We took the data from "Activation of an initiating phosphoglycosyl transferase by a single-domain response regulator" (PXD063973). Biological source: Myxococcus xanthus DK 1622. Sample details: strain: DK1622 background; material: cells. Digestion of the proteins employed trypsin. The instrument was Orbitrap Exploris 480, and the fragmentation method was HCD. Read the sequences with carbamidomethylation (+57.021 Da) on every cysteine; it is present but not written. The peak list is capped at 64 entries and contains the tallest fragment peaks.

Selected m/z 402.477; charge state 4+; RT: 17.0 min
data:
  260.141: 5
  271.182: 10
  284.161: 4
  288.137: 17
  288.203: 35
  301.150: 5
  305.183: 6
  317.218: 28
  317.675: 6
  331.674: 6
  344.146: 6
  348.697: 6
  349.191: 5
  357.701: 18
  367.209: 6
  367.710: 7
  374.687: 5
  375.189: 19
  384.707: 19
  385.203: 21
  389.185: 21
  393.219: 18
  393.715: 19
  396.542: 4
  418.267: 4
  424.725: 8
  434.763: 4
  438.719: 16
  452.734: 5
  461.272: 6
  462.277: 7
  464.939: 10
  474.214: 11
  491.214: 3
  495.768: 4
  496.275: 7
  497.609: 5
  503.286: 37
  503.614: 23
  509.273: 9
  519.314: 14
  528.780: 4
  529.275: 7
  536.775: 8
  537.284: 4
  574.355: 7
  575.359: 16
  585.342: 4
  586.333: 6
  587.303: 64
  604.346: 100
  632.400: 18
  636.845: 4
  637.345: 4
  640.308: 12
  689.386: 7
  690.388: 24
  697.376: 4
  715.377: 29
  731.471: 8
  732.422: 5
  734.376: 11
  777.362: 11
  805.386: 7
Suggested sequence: VDAERPAHVLTLSAK (0.90)
Modified residues: none
Molecular formula: C70H119N21O22
Calculated monoisotopic mass: 1605.8839 Da
Bonds covered: 8 of 14
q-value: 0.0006
Protein match: Polyketide synthase (MXAN_4297, Q1D4F1)
Residues: 464-478
Protein's organism: Myxococcus xanthus
Precursor neutral mass: 1605.879 Da
Assigned peaks:
y3: 305.183
y4: 418.267
y8²⁺: 434.763
b8²⁺: 438.719
y9-H2O²⁺: 461.272
y13³⁺: 464.939
y14³⁺: 503.286
y5: 519.314
y6: 632.400
y7: 731.471